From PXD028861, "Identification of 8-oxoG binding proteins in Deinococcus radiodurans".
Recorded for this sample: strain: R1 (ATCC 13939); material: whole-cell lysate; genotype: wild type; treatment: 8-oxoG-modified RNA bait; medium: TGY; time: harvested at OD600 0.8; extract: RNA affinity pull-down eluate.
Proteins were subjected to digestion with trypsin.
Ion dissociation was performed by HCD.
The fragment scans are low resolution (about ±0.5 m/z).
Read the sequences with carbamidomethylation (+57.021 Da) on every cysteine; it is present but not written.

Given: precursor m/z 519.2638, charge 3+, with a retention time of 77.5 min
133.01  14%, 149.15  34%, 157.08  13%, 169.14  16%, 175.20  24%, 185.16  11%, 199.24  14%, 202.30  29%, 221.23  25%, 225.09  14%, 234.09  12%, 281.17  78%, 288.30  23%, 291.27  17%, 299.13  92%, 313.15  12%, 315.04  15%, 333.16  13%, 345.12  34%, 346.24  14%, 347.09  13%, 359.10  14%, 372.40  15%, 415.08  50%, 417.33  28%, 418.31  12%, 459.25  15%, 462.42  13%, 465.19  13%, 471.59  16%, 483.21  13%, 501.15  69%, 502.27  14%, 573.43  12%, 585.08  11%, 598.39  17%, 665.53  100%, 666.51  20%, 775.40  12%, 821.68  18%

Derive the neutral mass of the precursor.
First m/z − 1.00728, then × 3: 1554.770 Da.

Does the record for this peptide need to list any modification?
No reportable modification.

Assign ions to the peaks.
175.20 (y1) | 288.30 (y2) | 417.33 (y3) | 665.53 (y5) | 821.68 (y7) | 202.30 (b2) | 299.13 (b3) | 185.16 (b2-NH3) | 281.17 (b3-H2O) | 666.51 (y5 iso1)

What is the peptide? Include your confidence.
{"SNPATYTGVFTEIR": "99%"}